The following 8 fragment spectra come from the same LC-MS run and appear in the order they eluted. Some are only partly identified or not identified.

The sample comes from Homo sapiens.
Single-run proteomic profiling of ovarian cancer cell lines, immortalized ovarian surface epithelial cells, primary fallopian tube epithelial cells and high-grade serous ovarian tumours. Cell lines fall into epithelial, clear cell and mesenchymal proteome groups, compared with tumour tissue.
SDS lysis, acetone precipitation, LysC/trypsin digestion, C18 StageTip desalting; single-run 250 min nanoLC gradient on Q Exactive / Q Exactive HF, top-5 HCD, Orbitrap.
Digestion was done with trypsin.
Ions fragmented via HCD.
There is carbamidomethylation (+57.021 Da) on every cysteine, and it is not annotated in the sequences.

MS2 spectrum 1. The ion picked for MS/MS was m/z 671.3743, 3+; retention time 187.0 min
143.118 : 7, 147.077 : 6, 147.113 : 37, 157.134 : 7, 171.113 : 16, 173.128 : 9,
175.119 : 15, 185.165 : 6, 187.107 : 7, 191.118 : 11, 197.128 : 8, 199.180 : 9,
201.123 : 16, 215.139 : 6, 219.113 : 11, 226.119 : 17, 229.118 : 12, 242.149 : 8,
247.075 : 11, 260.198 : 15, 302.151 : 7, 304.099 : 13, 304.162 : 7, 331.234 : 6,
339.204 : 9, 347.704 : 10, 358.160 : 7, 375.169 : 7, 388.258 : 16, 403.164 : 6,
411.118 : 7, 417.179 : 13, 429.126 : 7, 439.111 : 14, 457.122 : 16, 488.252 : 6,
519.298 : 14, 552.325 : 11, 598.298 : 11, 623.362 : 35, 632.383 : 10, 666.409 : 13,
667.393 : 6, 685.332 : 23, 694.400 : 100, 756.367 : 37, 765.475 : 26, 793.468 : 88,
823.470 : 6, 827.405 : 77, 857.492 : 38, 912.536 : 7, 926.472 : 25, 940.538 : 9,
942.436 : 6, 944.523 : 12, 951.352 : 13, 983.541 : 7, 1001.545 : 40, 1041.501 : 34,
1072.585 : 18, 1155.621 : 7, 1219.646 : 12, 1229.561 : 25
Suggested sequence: RQAPVAAVFAGSPQLMGAIK (confident)
Monoisotopic mass: 2011.1037 Da; Error: -1.3 ppm; Explained intensity: 58%; Protein match: Probable C-mannosyltransferase DPY19L4 (DPY19L4, Q7Z388); Protein positions: 573-592; Precursor neutral mass: 2011.101 Da
Fragment ions:
143.118 : 7 [VA-CO internal], 147.077 : 6 [unknown], 147.113 : 37 [y1], 157.134 : 7 [unknown], 171.113 : 16 [VA internal], 173.128 : 9 [unknown],
175.119 : 15 [unknown], 185.165 : 6 [unknown], 187.107 : 7 [unknown], 191.118 : 11 [FA-CO internal], 197.128 : 8 [PV internal], 199.180 : 9 [unknown],
201.123 : 16 [unknown], 215.139 : 6 [unknown], 219.113 : 11 [FA internal], 226.119 : 17 [PQ internal], 229.118 : 12 [unknown], 242.149 : 8 [QL internal],
247.075 : 11 [unknown], 260.198 : 15 [y2], 302.151 : 7 [LMG internal], 304.099 : 13 [unknown], 304.162 : 7 [unknown], 331.234 : 6 [y3],
339.204 : 9 [PQL internal], 347.704 : 10 [b7^2+], 358.160 : 7 [unknown], 375.169 : 7 [unknown], 388.258 : 16 [y4], 403.164 : 6 [unknown],
411.118 : 7 [unknown], 417.179 : 13 [unknown], 429.126 : 7 [unknown], 439.111 : 14 [unknown], 457.122 : 16 [unknown], 488.252 : 6 [unknown],
519.298 : 14 [y5], 552.325 : 11 [b5], 598.298 : 11 [PQLMGA internal], 623.362 : 35 [b6], 632.383 : 10 [y6], 666.409 : 13 [a7],
667.393 : 6 [unknown], 685.332 : 23 [unknown], 694.400 : 100 [b7], 756.367 : 37 [unknown], 765.475 : 26 [a8], 793.468 : 88 [b8],
823.470 : 6 [unknown], 827.405 : 77 [unknown], 857.492 : 38 [y8], 912.536 : 7 [a9], 926.472 : 25 [unknown], 940.538 : 9 [b9],
942.436 : 6 [unknown], 944.523 : 12 [y9], 951.352 : 13 [unknown], 983.541 : 7 [y10-H2O], 1001.545 : 40 [y10], 1041.501 : 34 [unknown],
1072.585 : 18 [y11], 1155.621 : 7 [b12], 1219.646 : 12 [y12], 1229.561 : 25 [unknown]

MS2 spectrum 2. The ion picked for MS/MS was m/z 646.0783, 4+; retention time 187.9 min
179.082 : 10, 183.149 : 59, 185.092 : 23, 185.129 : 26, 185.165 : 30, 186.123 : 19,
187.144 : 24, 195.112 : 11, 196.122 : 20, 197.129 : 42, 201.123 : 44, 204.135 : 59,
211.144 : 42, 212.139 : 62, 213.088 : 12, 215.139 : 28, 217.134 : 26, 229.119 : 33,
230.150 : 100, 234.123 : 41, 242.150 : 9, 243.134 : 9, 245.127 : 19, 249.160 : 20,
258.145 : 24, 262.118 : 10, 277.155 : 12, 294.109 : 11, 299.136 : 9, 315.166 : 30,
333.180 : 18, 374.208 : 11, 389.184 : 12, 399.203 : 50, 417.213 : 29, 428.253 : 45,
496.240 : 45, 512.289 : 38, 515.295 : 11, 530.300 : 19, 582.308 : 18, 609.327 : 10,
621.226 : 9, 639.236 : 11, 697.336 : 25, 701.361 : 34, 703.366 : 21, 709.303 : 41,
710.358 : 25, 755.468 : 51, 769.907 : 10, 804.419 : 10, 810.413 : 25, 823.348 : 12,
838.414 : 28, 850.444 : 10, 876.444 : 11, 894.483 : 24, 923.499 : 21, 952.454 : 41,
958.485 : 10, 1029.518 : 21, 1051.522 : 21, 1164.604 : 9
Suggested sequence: PFATIPSNESPLYLVNHGESGPVR (fairly confident)
Monoisotopic mass: 2580.2973 Da; Error: -5.1 ppm; Explained intensity: 26%; Protein match: Protein transport protein Sec24D (SEC24D, O94855); Protein positions: 339-362; Precursor neutral mass: 2580.284 Da
Fragment ions:
179.082 : 10 [unknown], 183.149 : 59 [unknown], 185.092 : 23 [unknown], 185.129 : 26 [unknown], 185.165 : 30 [unknown], 186.123 : 19 [y3^2+],
187.144 : 24 [unknown], 195.112 : 11 [unknown], 196.122 : 20 [unknown], 197.129 : 42 [unknown], 201.123 : 44 [unknown], 204.135 : 59 [unknown],
211.144 : 42 [unknown], 212.139 : 62 [unknown], 213.088 : 12 [unknown], 215.139 : 28 [unknown], 217.134 : 26 [a2], 229.119 : 33 [unknown],
230.150 : 100 [unknown], 234.123 : 41 [unknown], 242.150 : 9 [unknown], 243.134 : 9 [unknown], 245.127 : 19 [b2], 249.160 : 20 [unknown],
258.145 : 24 [y5^2+], 262.118 : 10 [unknown], 277.155 : 12 [unknown], 294.109 : 11 [unknown], 299.136 : 9 [PSN internal], 315.166 : 30 [unknown],
333.180 : 18 [unknown], 374.208 : 11 [PLY internal], 389.184 : 12 [unknown], 399.203 : 50 [b4-H2O], 417.213 : 29 [b4], 428.253 : 45 [unknown],
496.240 : 45 [unknown], 512.289 : 38 [b5-H2O], 515.295 : 11 [y5], 530.300 : 19 [b5], 582.308 : 18 [unknown], 609.327 : 10 [unknown],
621.226 : 9 [unknown], 639.236 : 11 [unknown], 697.336 : 25 [unknown], 701.361 : 34 [y7], 703.366 : 21 [unknown], 709.303 : 41 [unknown],
710.358 : 25 [unknown], 755.468 : 51 [unknown], 769.907 : 10 [unknown], 804.419 : 10 [y15-NH3^2+], 810.413 : 25 [b8-H2O], 823.348 : 12 [unknown],
838.414 : 28 [y8], 850.444 : 10 [unknown], 876.444 : 11 [unknown], 894.483 : 24 [unknown], 923.499 : 21 [unknown], 952.454 : 41 [y9],
958.485 : 10 [unknown], 1029.518 : 21 [unknown], 1051.522 : 21 [y10], 1164.604 : 9 [y11]

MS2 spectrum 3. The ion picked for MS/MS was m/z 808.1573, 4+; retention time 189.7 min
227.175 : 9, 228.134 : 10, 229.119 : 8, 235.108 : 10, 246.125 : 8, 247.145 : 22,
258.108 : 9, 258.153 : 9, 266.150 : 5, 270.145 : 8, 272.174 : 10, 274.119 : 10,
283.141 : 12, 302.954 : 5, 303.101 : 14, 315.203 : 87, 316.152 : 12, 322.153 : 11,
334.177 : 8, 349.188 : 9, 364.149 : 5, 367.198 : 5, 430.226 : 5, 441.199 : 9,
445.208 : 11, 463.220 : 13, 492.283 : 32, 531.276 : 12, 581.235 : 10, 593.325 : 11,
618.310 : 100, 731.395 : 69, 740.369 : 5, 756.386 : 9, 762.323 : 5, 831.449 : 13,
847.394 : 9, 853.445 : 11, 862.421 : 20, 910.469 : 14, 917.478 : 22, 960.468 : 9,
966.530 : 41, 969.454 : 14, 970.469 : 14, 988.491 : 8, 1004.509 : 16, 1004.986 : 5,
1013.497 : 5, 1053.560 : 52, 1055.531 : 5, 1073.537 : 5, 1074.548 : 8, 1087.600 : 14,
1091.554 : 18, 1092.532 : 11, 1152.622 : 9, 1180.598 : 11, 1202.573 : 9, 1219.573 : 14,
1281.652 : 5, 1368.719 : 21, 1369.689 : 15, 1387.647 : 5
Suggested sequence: SSTFLSHSISNQANVHQSVISSWLSTDPAK isolated at M+1 (leaning)
Precursor neutral mass: 3228.600 Da (M+1 peak)
Fragment ions:
227.175 : 9 [unknown], 228.134 : 10 [unknown], 229.119 : 8 [unknown], 235.108 : 10 [unknown], 246.125 : 8 [unknown], 247.145 : 22 [unknown],
258.108 : 9 [b3-H2O], 258.153 : 9 [unknown], 266.150 : 5 [unknown], 270.145 : 8 [unknown], 272.174 : 10 [unknown], 274.119 : 10 [unknown],
283.141 : 12 [unknown], 302.954 : 5 [unknown], 303.101 : 14 [unknown], 315.203 : 87 [y3], 316.152 : 12 [unknown], 322.153 : 11 [unknown],
334.177 : 8 [unknown], 349.188 : 9 [unknown], 364.149 : 5 [unknown], 367.198 : 5 [unknown], 430.226 : 5 [y4], 441.199 : 9 [unknown],
445.208 : 11 [unknown], 463.220 : 13 [unknown], 492.283 : 32 [unknown], 531.276 : 12 [y5], 581.235 : 10 [unknown], 593.325 : 11 [unknown],
618.310 : 100 [y6], 731.395 : 69 [y7], 740.369 : 5 [unknown], 756.386 : 9 [unknown], 762.323 : 5 [unknown], 831.449 : 13 [unknown],
847.394 : 9 [b8], 853.445 : 11 [unknown], 862.421 : 20 [unknown], 910.469 : 14 [unknown], 917.478 : 22 [y8], 960.468 : 9 [b9],
966.530 : 41 [unknown], 969.454 : 14 [unknown], 970.469 : 14 [unknown], 988.491 : 8 [unknown], 1004.509 : 16 [y9], 1004.986 : 5 [unknown],
1013.497 : 5 [unknown], 1053.560 : 52 [unknown], 1055.531 : 5 [unknown], 1073.537 : 5 [y10-H2O], 1074.548 : 8 [y10-H2O 13C], 1087.600 : 14 [unknown],
1091.554 : 18 [y10], 1092.532 : 11 [unknown], 1152.622 : 9 [unknown], 1180.598 : 11 [unknown], 1202.573 : 9 [unknown], 1219.573 : 14 [unknown],
1281.652 : 5 [unknown], 1368.719 : 21 [unknown], 1369.689 : 15 [unknown], 1387.647 : 5 [unknown]

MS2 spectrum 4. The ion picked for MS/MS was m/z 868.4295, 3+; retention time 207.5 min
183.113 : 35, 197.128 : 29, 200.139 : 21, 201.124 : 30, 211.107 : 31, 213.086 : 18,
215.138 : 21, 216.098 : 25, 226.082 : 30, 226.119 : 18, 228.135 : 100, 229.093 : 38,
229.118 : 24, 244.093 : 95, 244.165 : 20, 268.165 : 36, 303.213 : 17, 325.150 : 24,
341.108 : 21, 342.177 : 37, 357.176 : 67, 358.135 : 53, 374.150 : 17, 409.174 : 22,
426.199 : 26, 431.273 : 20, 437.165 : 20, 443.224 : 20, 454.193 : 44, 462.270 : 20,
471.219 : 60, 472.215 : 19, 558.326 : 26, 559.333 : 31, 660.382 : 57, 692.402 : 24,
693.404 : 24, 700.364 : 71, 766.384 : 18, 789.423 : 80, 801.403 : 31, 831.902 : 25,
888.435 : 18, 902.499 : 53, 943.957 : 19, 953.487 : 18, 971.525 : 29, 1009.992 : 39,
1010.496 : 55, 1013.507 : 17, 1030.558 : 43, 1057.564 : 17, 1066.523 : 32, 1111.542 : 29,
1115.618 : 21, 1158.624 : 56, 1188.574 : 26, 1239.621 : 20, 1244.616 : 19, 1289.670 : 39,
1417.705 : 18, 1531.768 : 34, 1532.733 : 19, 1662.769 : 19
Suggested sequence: INNEIDQLMNQMQQIETQQRK isolated at M+1 (fairly confident)
Monoisotopic mass: 2601.2639 Da; Explained intensity: 69%; Protein match: Structural maintenance of chromosomes protein 3 (SMC3, Q9UQE7); Protein positions: 707-727; Precursor neutral mass: 2602.267 Da (M+1 peak)
Fragment ions:
183.113 : 35 [unknown], 197.128 : 29 [unknown], 200.139 : 21 [a2], 201.124 : 30 [ID-CO internal], 211.107 : 31 [b2-NH3], 213.086 : 18 [unknown],
215.138 : 21 [unknown], 216.098 : 25 [NE-CO internal], 226.082 : 30 [NE-H2O internal], 226.119 : 18 [unknown], 228.135 : 100 [b2], 229.093 : 38 [NN internal],
229.118 : 24 [ID internal], 244.093 : 95 [NE internal], 244.165 : 20 [unknown], 268.165 : 36 [unknown], 303.213 : 17 [y2], 325.150 : 24 [b3-NH3],
341.108 : 21 [unknown], 342.177 : 37 [b3], 357.176 : 67 [NEI internal], 358.135 : 53 [NNE internal], 374.150 : 17 [MNQ internal], 409.174 : 22 [unknown],
426.199 : 26 [unknown], 431.273 : 20 [y3], 437.165 : 20 [unknown], 443.224 : 20 [a4], 454.193 : 44 [b4-NH3], 462.270 : 20 [unknown],
471.219 : 60 [b4], 472.215 : 19 [unknown], 558.326 : 26 [unknown], 559.333 : 31 [y4], 660.382 : 57 [y5], 692.402 : 24 [unknown],
693.404 : 24 [unknown], 700.364 : 71 [y11-H2O^2+], 766.384 : 18 [y12^2+], 789.423 : 80 [y6], 801.403 : 31 [unknown], 831.902 : 25 [y13^2+],
888.435 : 18 [y14^2+], 902.499 : 53 [y7], 943.957 : 19 [y15-NH3^2+], 953.487 : 18 [unknown], 971.525 : 29 [unknown], 1009.992 : 39 [y16^2+],
1010.496 : 55 [y16^2+ 13C], 1013.507 : 17 [unknown], 1030.558 : 43 [y8], 1057.564 : 17 [unknown], 1066.523 : 32 [y17^2+], 1111.542 : 29 [unknown],
1115.618 : 21 [unknown], 1158.624 : 56 [y9], 1188.574 : 26 [unknown], 1239.621 : 20 [unknown], 1244.616 : 19 [unknown], 1289.670 : 39 [y10],
1417.705 : 18 [y11], 1531.768 : 34 [y12], 1532.733 : 19 [unknown], 1662.769 : 19 [unknown]

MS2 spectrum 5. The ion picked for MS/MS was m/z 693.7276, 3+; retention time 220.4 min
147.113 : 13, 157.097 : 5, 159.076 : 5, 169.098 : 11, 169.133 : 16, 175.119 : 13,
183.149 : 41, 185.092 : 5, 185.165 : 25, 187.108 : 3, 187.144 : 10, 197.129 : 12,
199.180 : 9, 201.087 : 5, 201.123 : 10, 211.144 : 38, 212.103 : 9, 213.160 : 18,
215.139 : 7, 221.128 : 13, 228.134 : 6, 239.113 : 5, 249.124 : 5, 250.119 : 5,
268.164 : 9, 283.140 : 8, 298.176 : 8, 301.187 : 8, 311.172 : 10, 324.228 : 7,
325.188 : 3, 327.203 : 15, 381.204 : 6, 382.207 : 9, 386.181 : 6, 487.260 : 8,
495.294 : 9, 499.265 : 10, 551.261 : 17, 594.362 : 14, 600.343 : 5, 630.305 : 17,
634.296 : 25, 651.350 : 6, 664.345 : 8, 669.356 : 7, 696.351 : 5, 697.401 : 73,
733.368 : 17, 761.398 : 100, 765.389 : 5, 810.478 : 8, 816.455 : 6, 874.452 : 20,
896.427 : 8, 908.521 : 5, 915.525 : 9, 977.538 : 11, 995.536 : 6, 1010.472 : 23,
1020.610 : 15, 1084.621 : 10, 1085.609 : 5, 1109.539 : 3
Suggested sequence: VINPAVGSGLSPLLPLAM[Oxidation]SAR (confident)
Monoisotopic mass: 2078.1558 Da; Error: +2.5 ppm; Explained intensity: 47%; Protein match: Coiled-coil domain-containing protein 22 (CCDC22, O60826); Protein positions: 44-64; Precursor neutral mass: 2078.161 Da
Fragment ions:
147.113 : 13 [unknown], 157.097 : 5 [unknown], 159.076 : 5 [unknown], 169.098 : 11 [unknown], 169.133 : 16 [unknown], 175.119 : 13 [y1],
183.149 : 41 [unknown], 185.092 : 5 [unknown], 185.165 : 25 [a2], 187.108 : 3 [unknown], 187.144 : 10 [unknown], 197.129 : 12 [unknown],
199.180 : 9 [unknown], 201.087 : 5 [unknown], 201.123 : 10 [unknown], 211.144 : 38 [unknown], 212.103 : 9 [unknown], 213.160 : 18 [b2],
215.139 : 7 [unknown], 221.128 : 13 [unknown], 228.134 : 6 [AVG internal], 239.113 : 5 [unknown], 249.124 : 5 [unknown], 250.119 : 5 [unknown],
268.164 : 9 [PAV internal], 283.140 : 8 [NPA internal], 298.176 : 8 [LSP internal], 301.187 : 8 [unknown], 311.172 : 10 [unknown], 324.228 : 7 [PLL internal],
325.188 : 3 [INP internal], 327.203 : 15 [b3], 381.204 : 6 [y7^2+], 382.207 : 9 [NPAV internal], 386.181 : 6 [unknown], 487.260 : 8 [y5-CH4SO],
495.294 : 9 [b5], 499.265 : 10 [unknown], 551.261 : 17 [y5], 594.362 : 14 [b6], 600.343 : 5 [y6-CH4SO], 630.305 : 17 [unknown],
634.296 : 25 [unknown], 651.350 : 6 [unknown], 664.345 : 8 [y6], 669.356 : 7 [unknown], 696.351 : 5 [unknown], 697.401 : 73 [y7-CH4SO],
733.368 : 17 [unknown], 761.398 : 100 [y7], 765.389 : 5 [unknown], 810.478 : 8 [unknown], 816.455 : 6 [unknown], 874.452 : 20 [unknown],
896.427 : 8 [unknown], 908.521 : 5 [b10], 915.525 : 9 [unknown], 977.538 : 11 [b11-H2O], 995.536 : 6 [unknown], 1010.472 : 23 [unknown],
1020.610 : 15 [unknown], 1084.621 : 10 [y10], 1085.609 : 5 [unknown], 1109.539 : 3 [unknown]

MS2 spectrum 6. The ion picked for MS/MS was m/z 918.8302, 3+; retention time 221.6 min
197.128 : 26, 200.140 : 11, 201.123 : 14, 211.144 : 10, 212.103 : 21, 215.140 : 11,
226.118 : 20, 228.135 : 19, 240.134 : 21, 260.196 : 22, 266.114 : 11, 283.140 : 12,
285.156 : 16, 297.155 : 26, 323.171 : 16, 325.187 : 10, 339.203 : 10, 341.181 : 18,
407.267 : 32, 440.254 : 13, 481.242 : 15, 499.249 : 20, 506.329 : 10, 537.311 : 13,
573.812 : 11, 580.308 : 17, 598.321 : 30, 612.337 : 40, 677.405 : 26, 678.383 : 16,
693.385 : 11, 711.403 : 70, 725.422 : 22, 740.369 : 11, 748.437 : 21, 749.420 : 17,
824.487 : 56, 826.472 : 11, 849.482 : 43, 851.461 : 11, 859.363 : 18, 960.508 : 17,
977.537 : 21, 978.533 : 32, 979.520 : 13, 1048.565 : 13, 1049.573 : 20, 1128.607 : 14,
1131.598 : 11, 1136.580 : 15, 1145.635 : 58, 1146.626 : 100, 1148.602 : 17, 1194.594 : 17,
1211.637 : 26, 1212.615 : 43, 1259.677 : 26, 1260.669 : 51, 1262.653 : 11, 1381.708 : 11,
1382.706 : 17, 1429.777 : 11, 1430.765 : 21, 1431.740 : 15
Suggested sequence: VPAATSAIITNDGIGINPAQ[Deamidated]TAGNVFLK (leaning) / VPAATSAIITN[Deamidated]DGIGINPAQTAGNVFLK (doubtful) / VPAATSAIITNDGIGIN[Deamidated]PAQTAGNVFLK (doubtful)
Localization is not certain.
Protein match: Ubiquitin-fold modifier 1 (UFM1, P61960); Protein positions: 42-69; Precursor neutral mass: 2753.469 Da
Fragment ions (first sequence):
197.128 : 26 [b2], 200.140 : 11 [IN-CO internal], 201.123 : 14 [unknown], 211.144 : 10 [unknown], 212.103 : 21 [NP internal], 215.140 : 11 [IT internal],
226.118 : 20 [unknown], 228.135 : 19 [IN internal], 240.134 : 21 [PAA internal], 260.196 : 22 [y2], 266.114 : 11 [unknown], 283.140 : 12 [NPA internal],
285.156 : 16 [GIN internal], 297.155 : 26 [unknown], 323.171 : 16 [unknown], 325.187 : 10 [INP internal], 339.203 : 10 [b4], 341.181 : 18 [PAAT internal],
407.267 : 32 [y3], 440.254 : 13 [b5], 481.242 : 15 [unknown], 499.249 : 20 [PAATSA internal], 506.329 : 10 [y4], 537.311 : 13 [unknown],
573.812 : 11 [y11^2+], 580.308 : 17 [b7-H2O], 598.321 : 30 [b7], 612.337 : 40 [unknown], 677.405 : 26 [y6], 678.383 : 16 [unknown],
693.385 : 11 [b8-H2O], 711.403 : 70 [b8], 725.422 : 22 [unknown], 740.369 : 11 [unknown], 748.437 : 21 [y7], 749.420 : 17 [unknown],
824.487 : 56 [b9], 826.472 : 11 [unknown], 849.482 : 43 [y8], 851.461 : 11 [unknown], 859.363 : 18 [unknown], 960.508 : 17 [y9-H2O],
977.537 : 21 [unknown], 978.533 : 32 [y9], 979.520 : 13 [unknown], 1048.565 : 13 [unknown], 1049.573 : 20 [y10], 1128.607 : 14 [y11-H2O],
1131.598 : 11 [unknown], 1136.580 : 15 [b12-H2O], 1145.635 : 58 [unknown], 1146.626 : 100 [y11], 1148.602 : 17 [unknown], 1194.594 : 17 [b13-NH3],
1211.637 : 26 [b13], 1212.615 : 43 [unknown], 1259.677 : 26 [unknown], 1260.669 : 51 [y12], 1262.653 : 11 [unknown], 1381.708 : 11 [b15],
1382.706 : 17 [b15 13C], 1429.777 : 11 [unknown], 1430.765 : 21 [y14], 1431.740 : 15 [unknown]

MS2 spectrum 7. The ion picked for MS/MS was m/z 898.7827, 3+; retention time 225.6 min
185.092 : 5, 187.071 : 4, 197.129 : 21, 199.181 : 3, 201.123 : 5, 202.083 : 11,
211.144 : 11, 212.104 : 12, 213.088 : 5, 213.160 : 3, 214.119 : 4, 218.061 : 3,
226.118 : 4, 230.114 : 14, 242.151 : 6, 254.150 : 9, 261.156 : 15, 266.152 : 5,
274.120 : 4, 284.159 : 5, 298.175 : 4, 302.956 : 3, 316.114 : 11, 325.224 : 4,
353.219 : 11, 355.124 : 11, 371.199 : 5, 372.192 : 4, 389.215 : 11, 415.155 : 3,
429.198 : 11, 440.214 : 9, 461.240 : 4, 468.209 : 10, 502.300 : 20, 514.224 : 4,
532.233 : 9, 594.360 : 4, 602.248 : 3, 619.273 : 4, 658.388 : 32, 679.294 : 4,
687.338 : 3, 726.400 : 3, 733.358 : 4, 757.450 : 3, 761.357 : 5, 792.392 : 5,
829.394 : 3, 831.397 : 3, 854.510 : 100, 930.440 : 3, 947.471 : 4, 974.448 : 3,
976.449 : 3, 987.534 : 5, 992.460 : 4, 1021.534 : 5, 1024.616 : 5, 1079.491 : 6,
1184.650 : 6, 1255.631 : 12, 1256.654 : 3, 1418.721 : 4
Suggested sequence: NSSSGVSPLYSPVSFCGIPVGVLQNK isolated at M+1 (fairly confident)
Monoisotopic mass: 2692.3531 Da; Explained intensity: 64%; Protein match: WD repeat-containing protein 11 (WDR11, Q9BZH6); Protein positions: 396-421; Precursor neutral mass: 2693.326 Da (M+1 peak)
Fragment ions:
185.092 : 5 [SP internal], 187.071 : 4 [unknown], 197.129 : 21 [PV internal], 199.181 : 3 [unknown], 201.123 : 5 [unknown], 202.083 : 11 [b2],
211.144 : 11 [PL internal], 212.104 : 12 [unknown], 213.088 : 5 [unknown], 213.160 : 3 [VL internal], 214.119 : 4 [unknown], 218.061 : 3 [CG internal],
226.118 : 4 [unknown], 230.114 : 14 [unknown], 242.151 : 6 [LQ internal], 254.150 : 9 [PVG internal], 261.156 : 15 [y2], 266.152 : 5 [VSP-H2O internal],
274.120 : 4 [unknown], 284.159 : 5 [VSP internal], 298.175 : 4 [SPL internal], 302.956 : 3 [unknown], 316.114 : 11 [unknown], 325.224 : 4 [unknown],
353.219 : 11 [PVGV internal], 355.124 : 11 [unknown], 371.199 : 5 [unknown], 372.192 : 4 [y3-NH3], 389.215 : 11 [y3], 415.155 : 3 [b5-H2O],
429.198 : 11 [unknown], 440.214 : 9 [unknown], 461.240 : 4 [SPLY internal], 468.209 : 10 [unknown], 502.300 : 20 [y4], 514.224 : 4 [b6-H2O],
532.233 : 9 [b6], 594.360 : 4 [PVGVLQ internal], 602.248 : 3 [b7-NH3], 619.273 : 4 [b7], 658.388 : 32 [y6], 679.294 : 4 [unknown],
687.338 : 3 [unknown], 726.400 : 3 [unknown], 733.358 : 4 [unknown], 757.450 : 3 [y7], 761.357 : 5 [unknown], 792.392 : 5 [unknown],
829.394 : 3 [b9], 831.397 : 3 [unknown], 854.510 : 100 [y8], 930.440 : 3 [unknown], 947.471 : 4 [unknown], 974.448 : 3 [b10-H2O],
976.449 : 3 [unknown], 987.534 : 5 [unknown], 992.460 : 4 [b10], 1021.534 : 5 [unknown], 1024.616 : 5 [y10], 1079.491 : 6 [b11],
1184.650 : 6 [y11], 1255.631 : 12 [unknown], 1256.654 : 3 [unknown], 1418.721 : 4 [unknown]

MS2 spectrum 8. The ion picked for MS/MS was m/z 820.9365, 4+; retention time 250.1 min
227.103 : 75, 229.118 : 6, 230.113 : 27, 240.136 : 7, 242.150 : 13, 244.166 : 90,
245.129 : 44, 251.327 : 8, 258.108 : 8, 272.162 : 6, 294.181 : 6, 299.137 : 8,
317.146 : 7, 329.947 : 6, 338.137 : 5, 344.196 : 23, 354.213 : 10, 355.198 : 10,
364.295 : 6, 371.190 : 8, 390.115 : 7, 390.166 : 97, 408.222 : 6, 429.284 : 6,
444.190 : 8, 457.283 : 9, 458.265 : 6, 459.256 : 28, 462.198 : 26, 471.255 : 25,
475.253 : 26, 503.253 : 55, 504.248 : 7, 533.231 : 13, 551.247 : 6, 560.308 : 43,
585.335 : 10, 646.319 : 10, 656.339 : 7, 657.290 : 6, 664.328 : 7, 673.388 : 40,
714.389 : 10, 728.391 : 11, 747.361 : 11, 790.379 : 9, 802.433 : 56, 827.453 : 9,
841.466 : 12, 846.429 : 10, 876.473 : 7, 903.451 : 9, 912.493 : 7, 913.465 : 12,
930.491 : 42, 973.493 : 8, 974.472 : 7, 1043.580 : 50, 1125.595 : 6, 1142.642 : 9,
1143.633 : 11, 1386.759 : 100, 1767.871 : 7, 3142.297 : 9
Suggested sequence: SAASYALGSISVGNLPEYLPFVLQEITSQPK isolated at M+1 (fairly confident)
Monoisotopic mass: 3278.7075 Da; Explained intensity: 76%; Protein match: Cullin-associated NEDD8-dissociated protein 1 (CAND1, Q86VP6); Protein positions: 874-904; Precursor neutral mass: 3279.717 Da (M+1 peak)
Fragment ions:
227.103 : 75 [PE internal], 229.118 : 6 [unknown], 230.113 : 27 [b3], 240.136 : 7 [unknown], 242.150 : 13 [LQ internal], 244.166 : 90 [y2],
245.129 : 44 [PF internal], 251.327 : 8 [unknown], 258.108 : 8 [QE internal], 272.162 : 6 [unknown], 294.181 : 6 [unknown], 299.137 : 8 [b4-H2O],
317.146 : 7 [b4], 329.947 : 6 [unknown], 338.137 : 5 [unknown], 344.196 : 23 [PFV internal], 354.213 : 10 [y3-H2O], 355.198 : 10 [y3-NH3],
364.295 : 6 [unknown], 371.190 : 8 [LQE internal], 390.115 : 7 [unknown], 390.166 : 97 [PEY internal], 408.222 : 6 [unknown], 429.284 : 6 [unknown],
444.190 : 8 [unknown], 457.283 : 9 [LPFV internal], 458.265 : 6 [unknown], 459.256 : 28 [y4], 462.198 : 26 [b5-H2O], 471.255 : 25 [unknown],
475.253 : 26 [unknown], 503.253 : 55 [LPEY internal], 504.248 : 7 [unknown], 533.231 : 13 [b6-H2O], 551.247 : 6 [b6], 560.308 : 43 [y5],
585.335 : 10 [unknown], 646.319 : 10 [b7-H2O], 656.339 : 7 [unknown], 657.290 : 6 [unknown], 664.328 : 7 [b7], 673.388 : 40 [y6],
714.389 : 10 [unknown], 728.391 : 11 [unknown], 747.361 : 11 [unknown], 790.379 : 9 [b9-H2O], 802.433 : 56 [y7], 827.453 : 9 [unknown],
841.466 : 12 [unknown], 846.429 : 10 [unknown], 876.473 : 7 [unknown], 903.451 : 9 [b10-H2O], 912.493 : 7 [unknown], 913.465 : 12 [y8-NH3],
930.491 : 42 [y8], 973.493 : 8 [unknown], 974.472 : 7 [unknown], 1043.580 : 50 [y9], 1125.595 : 6 [unknown], 1142.642 : 9 [y10],
1143.633 : 11 [unknown], 1386.759 : 100 [y12], 1767.871 : 7 [unknown], 3142.297 : 9 [unknown]